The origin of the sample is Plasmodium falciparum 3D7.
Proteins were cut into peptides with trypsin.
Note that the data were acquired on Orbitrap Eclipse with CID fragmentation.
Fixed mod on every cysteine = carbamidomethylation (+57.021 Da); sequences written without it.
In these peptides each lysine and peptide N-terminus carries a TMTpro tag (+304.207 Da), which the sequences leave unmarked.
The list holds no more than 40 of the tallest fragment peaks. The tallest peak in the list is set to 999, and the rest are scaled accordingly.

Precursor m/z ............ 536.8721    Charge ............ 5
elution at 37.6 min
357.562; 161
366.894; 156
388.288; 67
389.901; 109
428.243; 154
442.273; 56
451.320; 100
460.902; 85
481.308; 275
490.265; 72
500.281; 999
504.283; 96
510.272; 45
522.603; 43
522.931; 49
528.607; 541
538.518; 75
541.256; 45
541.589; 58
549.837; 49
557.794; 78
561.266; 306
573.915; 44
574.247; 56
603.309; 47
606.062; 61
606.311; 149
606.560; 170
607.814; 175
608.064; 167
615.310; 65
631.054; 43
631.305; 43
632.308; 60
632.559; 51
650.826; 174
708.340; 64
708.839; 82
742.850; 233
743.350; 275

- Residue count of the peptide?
  14 amino acid residues.

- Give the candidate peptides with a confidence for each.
  1. HSKHS(+79.97)DADDNRYDK	almost certain, 98%

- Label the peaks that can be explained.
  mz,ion
451.320,y1
500.281,y5^2
557.794,y6^2
615.310,y7^2
650.826,y8^2
708.340,y9^2
573.915,y11^3
442.273,b1
481.308,b3^2
549.837,b4^2
366.894,b4^3
460.902,b6^3
561.266,b9^3
742.850,y10-H3PO4^2
574.247,y11^3 13C
708.839,y9^2 13C
743.350,y10-H3PO4^2 13C

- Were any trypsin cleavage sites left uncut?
  The chain stayed uncut after K3 and R11, which makes 2.

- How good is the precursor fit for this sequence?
  The calculated value is m/z 536.8718, and the resulting error is +0.6 ppm.

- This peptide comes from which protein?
  Pre-mRNA-processing-splicing factor 8, putative (PF3D7_0405400, Q8I1X5), residues 759 to 772.